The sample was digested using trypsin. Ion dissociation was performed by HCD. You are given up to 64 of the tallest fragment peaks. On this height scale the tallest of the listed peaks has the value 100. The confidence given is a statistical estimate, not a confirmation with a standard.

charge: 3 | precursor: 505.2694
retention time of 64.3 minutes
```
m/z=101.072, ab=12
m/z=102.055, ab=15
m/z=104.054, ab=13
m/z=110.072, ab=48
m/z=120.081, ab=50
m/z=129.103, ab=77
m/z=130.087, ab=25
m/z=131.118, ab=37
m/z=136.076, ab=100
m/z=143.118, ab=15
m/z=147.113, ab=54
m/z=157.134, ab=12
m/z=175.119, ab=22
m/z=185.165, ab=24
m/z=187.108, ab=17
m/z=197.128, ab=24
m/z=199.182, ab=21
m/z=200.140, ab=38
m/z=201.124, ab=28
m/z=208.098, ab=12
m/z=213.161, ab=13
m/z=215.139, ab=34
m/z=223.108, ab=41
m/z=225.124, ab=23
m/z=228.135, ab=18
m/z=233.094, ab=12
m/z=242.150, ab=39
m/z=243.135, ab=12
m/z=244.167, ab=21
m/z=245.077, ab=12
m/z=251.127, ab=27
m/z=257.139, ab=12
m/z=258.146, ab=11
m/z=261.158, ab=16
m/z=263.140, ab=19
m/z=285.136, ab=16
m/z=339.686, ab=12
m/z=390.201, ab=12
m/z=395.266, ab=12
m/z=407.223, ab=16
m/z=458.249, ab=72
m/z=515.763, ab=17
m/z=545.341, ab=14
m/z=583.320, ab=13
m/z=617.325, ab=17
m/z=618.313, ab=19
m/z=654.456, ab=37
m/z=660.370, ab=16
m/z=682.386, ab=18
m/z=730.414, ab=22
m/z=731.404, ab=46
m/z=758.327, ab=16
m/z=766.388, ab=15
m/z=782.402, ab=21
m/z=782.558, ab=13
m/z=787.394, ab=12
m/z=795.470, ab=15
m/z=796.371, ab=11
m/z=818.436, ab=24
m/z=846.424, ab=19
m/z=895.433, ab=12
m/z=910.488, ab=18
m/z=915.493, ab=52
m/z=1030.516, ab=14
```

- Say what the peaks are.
  imm Q = 101.072; imm E = 102.055; y1-H2O = 129.103; y1-NH3 = 130.087; y1 = 147.113; y3-NH3++ = 200.140; b2-NH3 = 225.124; b2 = 242.150; y8++ = 458.249; y9++ = 515.763; y4 = 545.341; y5 = 660.370; y6 = 731.404; y7 = 818.436; y8 = 915.493; y9 = 1030.516

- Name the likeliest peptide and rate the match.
    LQIEDPSADELRK (prob. 99%)

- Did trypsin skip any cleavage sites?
  The chain stayed uncut after R12, which makes 1.

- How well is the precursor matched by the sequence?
  Referenced to the computed m/z of 505.2667, the error is +5.3 ppm.